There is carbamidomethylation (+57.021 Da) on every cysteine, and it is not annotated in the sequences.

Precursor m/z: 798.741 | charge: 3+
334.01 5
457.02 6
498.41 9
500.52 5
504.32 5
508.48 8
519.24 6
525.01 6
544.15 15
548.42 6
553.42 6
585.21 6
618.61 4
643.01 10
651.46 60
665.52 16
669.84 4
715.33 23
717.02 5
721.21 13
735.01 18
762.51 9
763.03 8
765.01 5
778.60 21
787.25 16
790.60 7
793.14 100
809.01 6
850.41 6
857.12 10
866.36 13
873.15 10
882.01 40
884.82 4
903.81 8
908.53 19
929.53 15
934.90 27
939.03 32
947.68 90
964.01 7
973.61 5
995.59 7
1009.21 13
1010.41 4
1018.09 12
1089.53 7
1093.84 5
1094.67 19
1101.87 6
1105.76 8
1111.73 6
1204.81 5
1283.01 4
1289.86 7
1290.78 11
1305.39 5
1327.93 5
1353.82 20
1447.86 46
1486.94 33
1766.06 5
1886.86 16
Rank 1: GCTSILFEGKPVGTPDAGVFWR, confident
Matched intensity: 61%
Bond coverage: 12 of 21
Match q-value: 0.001
Observed mass: 2393.201 Da
Order taken from the database: G1-C2, T3-I5, F7-E8, G9-K10, D16-A17, G18-V19, F20-R22
Identified fragments: y3 = 508.48 | b5 = 519.24 | y9++ = 525.01 | y10++ = 553.42 | y12++ = 651.46 | y13++ or b14-H2O++ = 715.33 | y14-H2O++ = 735.01 | b7-NH3 = 762.51 | p-H2O+++ = 793.14 | y7 = 850.41 | b17-H2O++ = 857.12 | b17++ = 866.36 | y16-H2O++ = 873.15 | y16++ = 882.01 | b8 = 908.53 | y8-H2O or y17-H2O++ = 929.53 | y8 = 947.68 | y20++ = 1089.53 | b10 = 1093.84 | b21-H2O++ = 1101.87 | y10 = 1105.76 | y11 = 1204.81 | b12 = 1289.86 | b14 = 1447.86 | y14 = 1486.94 | b19 = 1886.86

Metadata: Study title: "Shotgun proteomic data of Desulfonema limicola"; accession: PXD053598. The origin of the sample is Desulfonema limicola str. Jadebusen. Digestion was done with trypsin. Instrument of acquisition: Bruker Daltonics amaZon series. Fragments were measured at unit resolution, so match them within 0.5 m/z.